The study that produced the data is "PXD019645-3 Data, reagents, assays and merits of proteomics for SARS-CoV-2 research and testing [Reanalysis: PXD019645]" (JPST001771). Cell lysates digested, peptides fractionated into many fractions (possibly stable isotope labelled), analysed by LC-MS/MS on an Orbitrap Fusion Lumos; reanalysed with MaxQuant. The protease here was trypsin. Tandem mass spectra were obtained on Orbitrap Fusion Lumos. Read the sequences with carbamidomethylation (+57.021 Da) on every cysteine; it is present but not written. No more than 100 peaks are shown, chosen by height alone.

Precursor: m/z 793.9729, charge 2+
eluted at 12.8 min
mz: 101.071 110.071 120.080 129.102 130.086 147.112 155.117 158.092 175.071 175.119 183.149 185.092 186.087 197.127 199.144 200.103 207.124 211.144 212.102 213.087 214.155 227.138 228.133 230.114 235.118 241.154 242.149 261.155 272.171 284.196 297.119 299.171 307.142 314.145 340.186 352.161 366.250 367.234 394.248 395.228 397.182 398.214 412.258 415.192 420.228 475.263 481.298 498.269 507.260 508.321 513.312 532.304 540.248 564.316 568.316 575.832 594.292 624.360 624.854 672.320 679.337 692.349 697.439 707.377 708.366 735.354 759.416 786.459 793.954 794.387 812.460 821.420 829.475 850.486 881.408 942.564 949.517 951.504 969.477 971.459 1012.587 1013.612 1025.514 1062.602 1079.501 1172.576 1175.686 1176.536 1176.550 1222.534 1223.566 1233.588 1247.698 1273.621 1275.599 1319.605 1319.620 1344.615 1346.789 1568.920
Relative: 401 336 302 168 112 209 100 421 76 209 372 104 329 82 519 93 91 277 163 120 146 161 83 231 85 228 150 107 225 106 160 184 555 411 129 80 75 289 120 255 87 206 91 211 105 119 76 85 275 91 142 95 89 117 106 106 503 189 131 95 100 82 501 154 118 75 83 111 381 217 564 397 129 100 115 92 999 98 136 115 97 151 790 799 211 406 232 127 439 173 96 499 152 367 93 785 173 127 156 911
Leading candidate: QLGLLLHDAIQIPR
Probability correct: 0.99
Modified residues: none
Chemical formula: C72H123N21O19
Calculated mass: 1585.9304 Da
Error: +0.5 ppm
Observed mass: 1585.931 Da
Stretches of unproven order: Q1-L2, A9-I10, Q11-I12
Fragment matches: 101.071 a1; 110.071 immonium H; 158.092 y1-NH3; 175.119 y1; 214.155 a2; 242.149 b2; 272.171 y2; 284.196 LGL internal; 299.171 b3; 394.248 b4-H2O; 395.228 b4-NH3; 412.258 b4; 475.263 y8(2+); 513.312 y4; 697.439 y6; 812.460 y7; 949.517 y8; 1062.602 y9; 1175.686 y10
Apparently also in the isolation window: NAQTFGFNLSSLCK (2+, m/z 793.88): 147.112 y1; 186.087 b2; 307.142 y2; 314.145 b3; 415.192 b4; 420.228 y3; 507.260 y4; 594.292 y5; 707.377 y6; 821.420 y7; 1172.576 y10; 1273.621 y11